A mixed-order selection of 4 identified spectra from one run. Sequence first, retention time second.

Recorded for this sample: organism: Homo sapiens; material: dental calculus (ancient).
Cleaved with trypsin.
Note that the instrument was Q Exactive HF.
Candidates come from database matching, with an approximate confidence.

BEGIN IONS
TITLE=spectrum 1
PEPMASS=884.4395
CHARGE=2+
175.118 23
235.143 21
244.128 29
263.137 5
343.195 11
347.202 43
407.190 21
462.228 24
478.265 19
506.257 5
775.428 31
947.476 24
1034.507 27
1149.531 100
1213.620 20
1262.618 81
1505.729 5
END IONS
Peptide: VYSGVLN[Deamidated]SGDTVLN[Deamidated]ATR (confidence 99%)
Annotated peaks:
  1149.531 y11+
  1262.618 y12+
  347.202 y3+
  775.428 y7+
  244.128 internal-SGV
  1034.507 y10+
  462.228 y4+
  947.476 y9+
  175.118 y1+
  235.143 a2+
  407.190 b4+
  478.265 a5+
  263.137 b2+
  506.257 b5+
  1505.729 y15+
Retention time: 41.8 min

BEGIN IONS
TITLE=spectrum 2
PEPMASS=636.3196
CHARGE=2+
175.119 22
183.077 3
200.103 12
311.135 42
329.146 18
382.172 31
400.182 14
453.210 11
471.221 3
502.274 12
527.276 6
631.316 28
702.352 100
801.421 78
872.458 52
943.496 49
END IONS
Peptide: Q[Deamidated]AQAAVAEQAQR (confidence 90%) / QAQ[Deamidated]AAVAEQAQR (confidence 5%)
Annotated peaks for the leading candidate:
  702.352 y6+
  801.421 y7+
  872.458 y8+
  943.496 y9+
  311.135 b3-H2O+
  382.172 b4-H2O+
  631.316 y5+
  175.119 y1+
  329.146 b3+
  400.182 b4+
  200.103 internal-AQ
  502.274 y4+
  453.210 b5-H2O+
  527.276 y10-H2O++
  183.077 b2-H2O+
  471.221 b5+
Retention time: 13.7 min

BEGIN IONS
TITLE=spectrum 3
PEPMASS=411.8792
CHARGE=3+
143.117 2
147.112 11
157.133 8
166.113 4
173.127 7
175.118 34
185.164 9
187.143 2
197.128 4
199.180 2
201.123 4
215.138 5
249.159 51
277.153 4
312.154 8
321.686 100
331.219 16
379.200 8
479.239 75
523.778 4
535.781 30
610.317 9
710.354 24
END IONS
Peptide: YLAEDPVN[Deamidated]RR (confidence 99%)
Annotated peaks:
  321.686 y5++
  479.239 y8++
  249.159 a2+
  175.118 y1+
  535.781 y9++
  331.219 y2+
  312.154 internal-DPV
  379.200 y6++
  166.113 y2++
  197.128 internal-PV
  277.153 b2+
Retention time: 20.3 min

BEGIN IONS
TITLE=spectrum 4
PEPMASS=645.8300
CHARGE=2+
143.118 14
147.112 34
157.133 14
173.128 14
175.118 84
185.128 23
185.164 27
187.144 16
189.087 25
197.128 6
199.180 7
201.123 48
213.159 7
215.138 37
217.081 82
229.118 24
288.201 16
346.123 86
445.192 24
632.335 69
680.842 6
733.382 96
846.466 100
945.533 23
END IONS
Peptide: SEEVLTGASQ[Deamidated]LR (confidence 95%)
Annotated peaks:
  846.466 y8+
  733.382 y7+
  346.123 b3+
  175.118 y1+
  217.081 b2+
  632.335 y6+
  201.123 internal-EV-CO
  215.138 internal-LT
  185.164 internal-VL-CO
  189.087 a2+
  229.118 internal-EV
  445.192 b4+
  945.533 y9+
  288.201 y2+
  187.144 internal-LT-CO
  213.159 internal-VL
  197.128 internal-LT-H2O
Retention time: 31.8 min